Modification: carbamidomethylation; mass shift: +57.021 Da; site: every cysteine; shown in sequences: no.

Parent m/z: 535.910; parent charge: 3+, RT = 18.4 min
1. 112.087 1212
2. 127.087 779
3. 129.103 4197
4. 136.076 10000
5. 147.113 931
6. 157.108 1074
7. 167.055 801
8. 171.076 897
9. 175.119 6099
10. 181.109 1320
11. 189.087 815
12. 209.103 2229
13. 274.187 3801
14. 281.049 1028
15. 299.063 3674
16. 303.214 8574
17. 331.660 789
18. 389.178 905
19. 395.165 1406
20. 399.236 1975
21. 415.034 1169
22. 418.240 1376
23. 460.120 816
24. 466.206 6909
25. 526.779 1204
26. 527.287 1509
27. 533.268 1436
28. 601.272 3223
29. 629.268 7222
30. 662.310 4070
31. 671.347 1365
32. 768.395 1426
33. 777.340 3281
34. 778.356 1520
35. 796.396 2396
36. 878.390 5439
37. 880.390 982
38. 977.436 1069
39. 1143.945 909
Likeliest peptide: HAEGAYVTDEDDKR (confidence 0.99)
PTMs: none; Molecular formula: C66H100N20O27; Matched intensity: 68%; Bond coverage: 11 of 13; Measured neutral mass: 1604.708 Da; Order not shown by the fragments: H1-A2, E3-G4
Annotated peaks:
y1 175.119
y2 303.214
y3 418.240
y4 533.268
y5 662.310
y5++ 331.660
y6 777.340
y6++ 389.178
y7 878.390
y8 977.436
b2 209.103
b4 395.165
b5 466.206
b6 629.268
y1-H2O 157.108
a2 181.109
a6 601.272
imm R-NH3 112.087
imm Y 136.076

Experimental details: The sample was digested using trypsin. Which instrument and fragmentation? Q Exactive and HCD.